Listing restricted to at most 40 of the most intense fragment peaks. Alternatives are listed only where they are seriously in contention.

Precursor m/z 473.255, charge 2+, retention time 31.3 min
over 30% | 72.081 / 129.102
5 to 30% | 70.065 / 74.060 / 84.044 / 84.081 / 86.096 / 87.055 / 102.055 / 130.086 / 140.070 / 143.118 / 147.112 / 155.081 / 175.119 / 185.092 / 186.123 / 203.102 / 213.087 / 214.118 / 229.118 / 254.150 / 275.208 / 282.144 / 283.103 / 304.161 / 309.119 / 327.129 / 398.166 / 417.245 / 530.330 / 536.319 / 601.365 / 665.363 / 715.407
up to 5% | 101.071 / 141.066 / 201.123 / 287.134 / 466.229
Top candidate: ETNAILER (85%) / ETNALIER (15%)
Modified residues: none; Chemical formula: C39H68N12O15; Bond coverage: 6 of 7; Precursor neutral mass: 944.495 Da; Residues whose order the peaks leave open: E1-T2
Identified fragments, assuming the first: immonium T 74.060, immonium E-H2O 84.044, immonium L/I 86.096, immonium N 87.055, a1 102.055, y1 175.119, a2 203.102, b2-H2O 213.087, y2-NH3 287.134, y2 304.161, b3-H2O 327.129, b4-H2O 398.166, y3 417.245, y4 530.330, y5 601.365, y6 715.407

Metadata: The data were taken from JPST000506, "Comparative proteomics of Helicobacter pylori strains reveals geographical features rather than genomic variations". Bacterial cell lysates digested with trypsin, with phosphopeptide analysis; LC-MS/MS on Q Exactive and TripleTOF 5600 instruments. Conditions of this sample: organism: Helicobacter pylori. Protease for the digest: trypsin.